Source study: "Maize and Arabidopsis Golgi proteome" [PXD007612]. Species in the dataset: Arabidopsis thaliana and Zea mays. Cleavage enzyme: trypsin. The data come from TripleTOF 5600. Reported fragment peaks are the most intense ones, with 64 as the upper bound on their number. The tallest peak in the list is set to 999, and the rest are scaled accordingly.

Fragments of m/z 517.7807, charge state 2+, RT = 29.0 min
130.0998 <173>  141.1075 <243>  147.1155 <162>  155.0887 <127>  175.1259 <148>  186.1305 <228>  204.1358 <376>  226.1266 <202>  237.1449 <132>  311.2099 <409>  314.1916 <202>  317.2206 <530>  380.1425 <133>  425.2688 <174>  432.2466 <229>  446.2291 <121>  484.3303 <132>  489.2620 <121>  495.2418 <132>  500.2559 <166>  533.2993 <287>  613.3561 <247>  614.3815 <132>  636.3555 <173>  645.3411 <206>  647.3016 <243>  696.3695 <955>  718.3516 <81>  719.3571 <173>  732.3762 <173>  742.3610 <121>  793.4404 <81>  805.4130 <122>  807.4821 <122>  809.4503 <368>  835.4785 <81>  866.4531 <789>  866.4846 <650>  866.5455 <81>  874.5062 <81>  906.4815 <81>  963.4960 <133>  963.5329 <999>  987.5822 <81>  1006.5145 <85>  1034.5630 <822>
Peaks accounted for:
147.12  y_1
204.14  y_2
317.22  y_3
432.25  y_4
533.30  y_5
696.37  y_6
809.45  y_7
866.45  y_8
963.53  y_9
226.13  b_3
718.35  b_7
141.11  a_2
1034.56  precursor
Call: APGLYTDIGK (confidence 99%)
Modified residues: none
Monoisotopic mass: 1033.5444 Da
Precursor mass error: +2.4 ppm
Explained intensity: 53%
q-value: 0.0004
Residues the ladder does not order: none